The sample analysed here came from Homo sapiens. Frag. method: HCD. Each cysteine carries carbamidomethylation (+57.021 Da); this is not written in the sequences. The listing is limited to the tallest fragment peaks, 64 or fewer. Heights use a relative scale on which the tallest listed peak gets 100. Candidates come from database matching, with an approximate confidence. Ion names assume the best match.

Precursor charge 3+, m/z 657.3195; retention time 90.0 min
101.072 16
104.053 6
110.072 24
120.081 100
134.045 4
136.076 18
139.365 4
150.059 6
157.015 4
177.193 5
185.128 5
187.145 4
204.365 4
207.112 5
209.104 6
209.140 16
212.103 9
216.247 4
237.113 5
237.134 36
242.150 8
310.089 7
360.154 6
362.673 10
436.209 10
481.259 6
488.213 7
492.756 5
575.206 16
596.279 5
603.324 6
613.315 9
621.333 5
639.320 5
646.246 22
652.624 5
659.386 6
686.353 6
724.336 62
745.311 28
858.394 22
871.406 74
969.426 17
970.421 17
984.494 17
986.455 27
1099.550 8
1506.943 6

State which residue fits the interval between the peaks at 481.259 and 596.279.
The separation is 115.020, consistent with aspartate (D) at residue mass 115.027.

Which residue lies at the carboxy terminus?
Methionine, M.

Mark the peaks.
150.06 (y1 +M), 310.09 (y2 +C), 575.21 (y5 +HAG), 646.25 (y6 +A), 745.31 (y7 +V), 858.39 (y8 +L), 986.46 (y9 +Q), 1099.55 (y10 +I), 237.13 (b2 +HV), 481.26 (b4 +PF), 596.28 (b5 +D), 724.34 (b6 +Q), 362.67 (b6++), 871.41 (b7 +F), 436.21 (b7++), 984.49 (b8 +I), 492.76 (b8++), 613.32 (b10++ +QL), 969.43 (y9-NH3), 209.14 (a2), 209.10 (int(AH)), 242.15 (int(IQ)), 360.15 (int(PFD)), 488.21 (int(PFDQ)), 101.07 (immonium Q), 104.05 (immonium M), 110.07 (immonium H), 120.08 (immonium F)

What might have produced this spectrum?
HVPFDQFIQLVAHAGCM
Estimated confidence: confident, 99%

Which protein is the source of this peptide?
Bifunctional UDP-N-acetylglucosamine 2-epimerase/N-acetylmannosamine kinase (GNE, Q9Y223), residues 281 to 297.